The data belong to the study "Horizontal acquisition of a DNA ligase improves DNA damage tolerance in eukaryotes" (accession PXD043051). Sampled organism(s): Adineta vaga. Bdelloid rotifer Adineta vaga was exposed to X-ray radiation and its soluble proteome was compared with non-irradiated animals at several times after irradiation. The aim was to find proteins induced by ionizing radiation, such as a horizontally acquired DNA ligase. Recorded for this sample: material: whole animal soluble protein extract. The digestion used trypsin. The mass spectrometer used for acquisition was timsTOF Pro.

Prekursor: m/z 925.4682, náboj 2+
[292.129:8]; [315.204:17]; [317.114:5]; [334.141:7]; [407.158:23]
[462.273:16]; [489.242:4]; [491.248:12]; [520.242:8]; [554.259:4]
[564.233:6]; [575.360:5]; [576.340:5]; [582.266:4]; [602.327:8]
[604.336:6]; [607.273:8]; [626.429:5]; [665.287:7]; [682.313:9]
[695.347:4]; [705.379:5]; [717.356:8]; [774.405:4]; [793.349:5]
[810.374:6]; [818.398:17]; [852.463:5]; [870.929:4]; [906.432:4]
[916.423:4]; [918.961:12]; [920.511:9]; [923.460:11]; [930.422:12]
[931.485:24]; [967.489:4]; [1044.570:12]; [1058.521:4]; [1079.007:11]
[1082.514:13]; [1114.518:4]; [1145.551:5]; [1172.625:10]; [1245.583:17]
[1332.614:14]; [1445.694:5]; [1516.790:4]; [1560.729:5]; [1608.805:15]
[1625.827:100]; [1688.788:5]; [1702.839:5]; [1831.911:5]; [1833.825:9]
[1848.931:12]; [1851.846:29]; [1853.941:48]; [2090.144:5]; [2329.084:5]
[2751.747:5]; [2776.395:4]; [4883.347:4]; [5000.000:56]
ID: VLYDLTSKPPATTEWE - highly likely
Modified residues: none
Calculated monoisotopic mass: 1848.9145 Da
Matched intensity: 13%
Cleavages seen: 8 of 15
Stretches of unproven order: V1-D4, P9-A11, T13-E14, W15-E16
Marked peaks: y(2)+ at 334.141; b(4)+ at 491.248; y(4)+ at 564.233; a(5)+ at 576.340; b(5)+ at 604.336; y(5)+ at 665.287; b(6)+ at 705.379; b(7)-H2O+ at 774.405; y(14)-H2O++ at 810.374; b(8)+ at 920.511; y(8)+ at 930.422; y(9)+ at 1058.521; y(10)+ at 1145.551; b(14)+ at 1516.790